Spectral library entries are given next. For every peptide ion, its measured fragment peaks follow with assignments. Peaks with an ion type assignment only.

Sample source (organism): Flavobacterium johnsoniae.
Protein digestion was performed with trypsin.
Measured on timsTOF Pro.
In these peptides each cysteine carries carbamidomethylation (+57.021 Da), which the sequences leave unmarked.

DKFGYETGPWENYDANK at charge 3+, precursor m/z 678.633
peak 244.132 10 = b(2)+
peak 413.181 21 = int(PWE)
peak 588.262 17 = y(10)-H2O++
peak 591.265 17 = b(10)++
peak 597.265 33 = y(10)++
peak 610.282 22 = y(5)+
peak 611.281 45 = b(5)+
peak 647.789 21 = y(11)++
peak 672.627 23 = parent-H2O+++
peak 704.299 11 = b(12)-NH3++
peak 724.325 54 = y(6)+
peak 841.374 51 = b(7)+
peak 853.368 47 = y(7)+
peak 880.373 11 = b(8)-H2O+
peak 898.398 40 = b(8)+
peak 1039.457 35 = y(8)+
peak 1136.510 100 = y(9)+
peak 1193.521 15 = y(10)+
Match confidence: 0.99